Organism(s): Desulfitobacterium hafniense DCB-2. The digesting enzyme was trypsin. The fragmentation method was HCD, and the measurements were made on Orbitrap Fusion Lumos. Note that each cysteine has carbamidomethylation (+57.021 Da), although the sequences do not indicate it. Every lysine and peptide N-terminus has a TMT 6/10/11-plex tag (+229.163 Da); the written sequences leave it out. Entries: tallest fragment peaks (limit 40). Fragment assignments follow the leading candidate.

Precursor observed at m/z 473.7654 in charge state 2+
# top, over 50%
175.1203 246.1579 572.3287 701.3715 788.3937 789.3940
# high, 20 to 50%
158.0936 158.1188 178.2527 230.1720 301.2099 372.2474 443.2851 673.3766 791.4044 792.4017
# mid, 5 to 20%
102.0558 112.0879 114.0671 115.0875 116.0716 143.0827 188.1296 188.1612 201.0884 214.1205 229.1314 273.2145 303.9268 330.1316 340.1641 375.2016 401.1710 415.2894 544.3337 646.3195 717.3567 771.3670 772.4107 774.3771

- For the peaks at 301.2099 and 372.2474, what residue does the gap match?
  Observed 71.0375, residue mass 71.0371, matched to alanine (A).

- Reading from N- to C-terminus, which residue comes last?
  R (arginine).

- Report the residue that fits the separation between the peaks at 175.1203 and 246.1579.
  Subtraction gives 71.0376, which matches the residue mass of alanine (A) (71.0371).

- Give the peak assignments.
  {"imm. E": 102.0558, "imm. R-NH3": 112.0879, "internal AA-CO": 115.0875, "internal AA": 143.0827, "y1-NH3": 158.0936, "y1": 175.1203, "internal AE": 201.0884, "y2-NH3": 229.1314, "cleaved tag": 230.1720, "y2": 246.1579, "a1": 273.2145, "b1": 301.2099, "internal AEE": 330.1316, "b2": 372.2474, "y3": 375.2016, "internal AAEE": 401.1710, "a3": 415.2894, "b3": 443.2851, "a4": 544.3337, "b4": 572.3287, "y6": 646.3195, "a5": 673.3766, "b5": 701.3715, "b6": 772.4107}

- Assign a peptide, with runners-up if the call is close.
  AAAEEAR
Confidence: 0.99

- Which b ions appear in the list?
  b1, b2, b3, b4, b5 and b6.